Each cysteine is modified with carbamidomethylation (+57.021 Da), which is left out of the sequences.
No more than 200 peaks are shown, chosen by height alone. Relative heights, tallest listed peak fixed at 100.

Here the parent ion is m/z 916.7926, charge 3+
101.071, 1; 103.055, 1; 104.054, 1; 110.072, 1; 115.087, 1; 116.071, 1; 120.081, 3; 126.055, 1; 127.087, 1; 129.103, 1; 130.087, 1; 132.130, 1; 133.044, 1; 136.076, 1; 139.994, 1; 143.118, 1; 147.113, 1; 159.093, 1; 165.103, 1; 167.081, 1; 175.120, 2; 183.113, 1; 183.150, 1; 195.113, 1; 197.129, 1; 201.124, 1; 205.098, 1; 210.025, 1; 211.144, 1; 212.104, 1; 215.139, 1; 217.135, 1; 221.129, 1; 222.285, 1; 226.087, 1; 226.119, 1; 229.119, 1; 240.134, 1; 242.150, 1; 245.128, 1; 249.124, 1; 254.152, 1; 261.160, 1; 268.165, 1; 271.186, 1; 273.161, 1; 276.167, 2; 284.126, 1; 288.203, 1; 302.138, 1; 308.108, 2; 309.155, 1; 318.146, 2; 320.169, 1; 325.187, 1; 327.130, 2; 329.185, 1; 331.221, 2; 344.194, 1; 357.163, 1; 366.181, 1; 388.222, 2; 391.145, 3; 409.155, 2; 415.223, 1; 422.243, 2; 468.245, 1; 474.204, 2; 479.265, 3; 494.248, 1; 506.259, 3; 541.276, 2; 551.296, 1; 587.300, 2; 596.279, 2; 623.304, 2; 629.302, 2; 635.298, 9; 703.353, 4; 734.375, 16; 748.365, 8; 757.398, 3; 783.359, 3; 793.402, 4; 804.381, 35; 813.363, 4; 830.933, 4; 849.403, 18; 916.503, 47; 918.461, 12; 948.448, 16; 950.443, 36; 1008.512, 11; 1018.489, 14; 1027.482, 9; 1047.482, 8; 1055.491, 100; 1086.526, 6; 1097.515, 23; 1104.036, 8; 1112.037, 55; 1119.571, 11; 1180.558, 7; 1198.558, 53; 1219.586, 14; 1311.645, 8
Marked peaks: [(175.12, "y1 +R"), (276.17, "y2 +T"), (506.26, "y4 +TE"), (635.30, "y5 +E"), (734.38, "y6 +V"), (849.40, "y7 +D"), (950.44, "y8 +T"), (1097.52, "y9 +F"), (1198.56, "y10 +T"), (1311.65, "y11 +L"), (302.14, "b3 +ATE"), (415.22, "b4 +L"), (1180.56, "y10-H2O"), (284.13, "b3-H2O"), (468.25, "b5-H2O"), (226.12, "AGP internal"), (242.15, "LAG internal"), (309.16, "PPN internal"), (325.19, "PNL internal"), (327.13, "PND internal"), (366.18, "GPPN internal"), (422.24, "PPNL internal"), (120.08, "immonium F")]
What it could be:
  ATELAGPPNLPNDFLTFTDVETETR	probable, 90%
Theoretical neutral mass: 2747.3290 Da | Error: +9.8 ppm | Matched intensity: 31% | Backbone bonds with an ion: 12 of 24 | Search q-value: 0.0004 | Observed mass: 2747.356 Da | Order not fixed by the main ion series: A1-E3, A5-F14, T22-E23

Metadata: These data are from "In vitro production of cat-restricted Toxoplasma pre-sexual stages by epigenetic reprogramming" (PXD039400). The study covers Homo sapiens and Toxoplasma gondii RH. Sample conditions: strain: RH AP2XII-1 mAID / AP2XI-2 mAID; material: infected human foreskin fibroblast cells; genotype: AP2XII-1 and AP2XI-2 conditional double knockdown (auxin-inducible degron); treatment: indole-3-acetic acid (AP2 depletion); time: 48 h; medium: DMEM with 10% fetal bovine serum. Digestion enzyme: trypsin. Spectra were acquired on Q Exactive HF.